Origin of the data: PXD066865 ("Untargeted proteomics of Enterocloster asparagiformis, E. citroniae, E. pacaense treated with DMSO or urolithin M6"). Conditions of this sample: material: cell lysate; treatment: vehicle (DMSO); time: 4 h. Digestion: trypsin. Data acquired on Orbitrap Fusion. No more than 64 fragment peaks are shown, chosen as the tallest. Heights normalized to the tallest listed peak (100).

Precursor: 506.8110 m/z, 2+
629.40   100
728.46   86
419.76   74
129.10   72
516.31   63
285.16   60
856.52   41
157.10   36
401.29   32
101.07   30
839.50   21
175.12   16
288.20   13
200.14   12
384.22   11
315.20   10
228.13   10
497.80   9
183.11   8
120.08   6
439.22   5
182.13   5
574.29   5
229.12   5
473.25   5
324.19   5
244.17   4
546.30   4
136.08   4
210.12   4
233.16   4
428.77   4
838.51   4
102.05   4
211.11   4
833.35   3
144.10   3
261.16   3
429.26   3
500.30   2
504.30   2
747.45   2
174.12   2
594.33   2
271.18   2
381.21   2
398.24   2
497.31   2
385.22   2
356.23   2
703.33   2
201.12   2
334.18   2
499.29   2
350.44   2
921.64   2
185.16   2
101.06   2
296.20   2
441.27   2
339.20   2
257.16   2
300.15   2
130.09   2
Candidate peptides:
- GVQVLDLLR (toss-up)
- GVQVLDLIR (toss-up)
Leucine and isoleucine cannot be told apart here.
Neutral mass: 1011.607 Da
Peak assignments for the leading candidate:
m/z 101.07: Imm-Q
m/z 129.10: a2
m/z 157.10: b2
m/z 175.12: y1
m/z 200.14: int VQ-CO
m/z 201.12: int LD-CO
m/z 228.13: int VQ
m/z 229.12: int LD
m/z 257.16: a3
m/z 271.18: y2-NH3
m/z 285.16: b3
m/z 288.20: y2
m/z 315.20: y5++
m/z 356.23: a4
m/z 384.22: b4
m/z 401.29: y3
m/z 419.76: y7-H2O++
m/z 428.77: y7++
m/z 441.27: int VLDL
m/z 497.31: b5
m/z 497.80: parent-H2O++
m/z 516.31: y4
m/z 594.33: b6-H2O
m/z 629.40: y5
m/z 728.46: y6
m/z 838.51: b8
m/z 839.50: y7-NH3
m/z 856.52: y7